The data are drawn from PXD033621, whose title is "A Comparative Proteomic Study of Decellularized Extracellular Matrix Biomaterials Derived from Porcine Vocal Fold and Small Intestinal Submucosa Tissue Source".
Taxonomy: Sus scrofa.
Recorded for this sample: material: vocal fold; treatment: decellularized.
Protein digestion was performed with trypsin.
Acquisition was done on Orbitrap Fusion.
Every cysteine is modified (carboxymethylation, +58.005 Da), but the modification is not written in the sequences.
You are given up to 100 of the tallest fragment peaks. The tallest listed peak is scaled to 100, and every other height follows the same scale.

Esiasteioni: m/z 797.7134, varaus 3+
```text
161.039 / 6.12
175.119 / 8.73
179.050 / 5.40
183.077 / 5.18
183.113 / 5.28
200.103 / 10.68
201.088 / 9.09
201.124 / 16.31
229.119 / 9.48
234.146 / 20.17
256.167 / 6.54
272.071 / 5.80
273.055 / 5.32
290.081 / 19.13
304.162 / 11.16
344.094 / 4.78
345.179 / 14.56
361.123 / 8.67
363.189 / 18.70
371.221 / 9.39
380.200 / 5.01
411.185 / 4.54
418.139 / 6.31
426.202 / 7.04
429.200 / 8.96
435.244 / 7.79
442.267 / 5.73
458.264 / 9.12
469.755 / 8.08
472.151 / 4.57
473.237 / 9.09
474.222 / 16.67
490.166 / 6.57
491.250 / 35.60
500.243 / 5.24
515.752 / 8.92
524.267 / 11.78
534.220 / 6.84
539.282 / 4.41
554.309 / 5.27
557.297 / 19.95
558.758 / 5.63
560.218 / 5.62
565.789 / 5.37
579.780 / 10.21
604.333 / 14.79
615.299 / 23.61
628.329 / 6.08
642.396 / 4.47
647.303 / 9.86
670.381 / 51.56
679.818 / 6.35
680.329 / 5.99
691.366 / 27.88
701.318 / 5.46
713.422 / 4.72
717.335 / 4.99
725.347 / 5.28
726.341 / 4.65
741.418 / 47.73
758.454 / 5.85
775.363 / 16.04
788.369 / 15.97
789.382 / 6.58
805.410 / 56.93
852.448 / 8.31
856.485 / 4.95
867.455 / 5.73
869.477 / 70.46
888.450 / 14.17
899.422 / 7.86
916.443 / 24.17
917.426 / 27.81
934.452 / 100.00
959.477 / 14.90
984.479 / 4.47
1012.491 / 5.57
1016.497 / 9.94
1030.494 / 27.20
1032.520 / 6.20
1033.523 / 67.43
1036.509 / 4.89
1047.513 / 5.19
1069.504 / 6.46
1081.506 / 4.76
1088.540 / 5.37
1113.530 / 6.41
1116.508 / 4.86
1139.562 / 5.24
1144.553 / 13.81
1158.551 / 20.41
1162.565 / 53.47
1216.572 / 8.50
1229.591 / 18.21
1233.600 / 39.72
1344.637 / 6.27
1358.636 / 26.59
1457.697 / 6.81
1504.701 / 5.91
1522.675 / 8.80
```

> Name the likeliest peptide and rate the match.
KLEADIAQCQAEVENSIQESK (confidence 99%)

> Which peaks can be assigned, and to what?
934.452 (y8), 869.477 (b8), 1033.523 (y9), 805.410 (y7), 1162.565 (y10), 670.381 (b6), 741.418 (b7), 1233.600 (y11), 491.250 (y4), 691.366 (y6), 917.426 (y8-NH3), 1030.494 (b9), 1358.636 (b12), 916.443 (y8-H2O), 615.299 (b11²⁺), 1158.551 (b10), 234.146 (y2), 557.297 (b5), 290.081 (internal QC), 363.189 (y3), 1229.591 (b11), 474.222 (y4-NH3), 201.124 (internal SI), 604.333 (y5), 345.179 (y3-H2O), 1144.553 (y10-H2O), 200.103 (internal AQ), 579.780 (b10²⁺), 1016.497 (y9-NH3), 229.119 (internal DI), 201.088 (internal EA), 473.237 (y4-H2O), 429.200 (internal LEAD), 515.752 (b9²⁺), 1522.675 (y13), 1216.572 (y11-NH3), 852.448 (b8-NH3), 435.244 (b8²⁺), 1457.697 (b13), 490.166 (internal CQAE), 679.818 (b12²⁺), 418.139 (internal QCQ), 1344.637 (y12-NH3), 442.267 (b4), 1012.491 (b9-H2O), 183.113 (internal SI-H2O), 183.077 (internal EA-H2O), 713.422 (a7), 539.282 (b5-H2O)

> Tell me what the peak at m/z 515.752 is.
m/z 515.752 is assigned as b9²⁺, that is, the first 9 residues (KLEADIAQC), charge 2+.

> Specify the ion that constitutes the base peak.
You are looking at y8 at m/z 934.452, which corresponds to the last 8 residues (ENSIQESK), charge 1+.